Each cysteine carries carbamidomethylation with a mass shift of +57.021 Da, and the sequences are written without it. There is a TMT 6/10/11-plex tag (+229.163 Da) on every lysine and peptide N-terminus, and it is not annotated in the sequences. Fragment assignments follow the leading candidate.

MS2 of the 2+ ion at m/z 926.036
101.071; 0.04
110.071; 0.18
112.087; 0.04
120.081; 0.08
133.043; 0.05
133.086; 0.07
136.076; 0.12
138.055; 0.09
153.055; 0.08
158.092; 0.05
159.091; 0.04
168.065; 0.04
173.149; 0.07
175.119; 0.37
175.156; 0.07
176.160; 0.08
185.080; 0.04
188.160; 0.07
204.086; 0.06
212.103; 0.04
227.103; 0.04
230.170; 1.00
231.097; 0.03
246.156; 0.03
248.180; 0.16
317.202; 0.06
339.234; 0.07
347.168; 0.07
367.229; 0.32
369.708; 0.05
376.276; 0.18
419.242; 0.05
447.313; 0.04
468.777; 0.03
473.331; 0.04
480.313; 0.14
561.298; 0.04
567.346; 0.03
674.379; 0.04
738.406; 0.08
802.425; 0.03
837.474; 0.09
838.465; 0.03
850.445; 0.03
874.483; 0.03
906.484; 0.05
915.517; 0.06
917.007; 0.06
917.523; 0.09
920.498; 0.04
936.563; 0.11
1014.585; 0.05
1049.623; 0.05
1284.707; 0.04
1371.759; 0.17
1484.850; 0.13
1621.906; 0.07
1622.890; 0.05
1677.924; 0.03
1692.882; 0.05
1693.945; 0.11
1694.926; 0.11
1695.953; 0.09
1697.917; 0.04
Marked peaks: 175.119 = y1 | 347.168 = y3 | 561.298 = y5 | 674.379 = y6 | 915.517 = y8 | 1014.585 = y9 | 1284.707 = y12 | 1371.759 = y13 | 1484.850 = y14 | 367.229 = b1 | 480.313 = b2 | 567.346 = b3 | 738.406 = b5 | 837.474 = b6 | 936.563 = b7 | 468.777 = b7^2 | 1049.623 = b8 | 158.092 = y1-NH3 | 339.234 = a1 | 917.523 = precursor-NH3^2 | 101.071 = immonium Q | 110.071 = immonium H | 112.087 = immonium R-NH3 | 230.170 = whole tag
Assignment: HLSGNVVLQLTLGDR (secure, 99%)
PTMs: only the fixed ones | Molecular formula: C78[13C]4H140N23[15N]O24 | Share of listed intensity explained: 57% | Observed mass: 1850.057 Da

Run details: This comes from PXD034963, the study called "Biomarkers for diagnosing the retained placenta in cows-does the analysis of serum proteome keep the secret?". This one is from Bos taurus. Recorded for this sample: material: serum; time: 12-24 h after calving; mixed groups: retained placenta and physiologic puerperium samples plus pooled internal standard. Proteolytic enzyme: trypsin. Spectra were acquired on Q Exactive.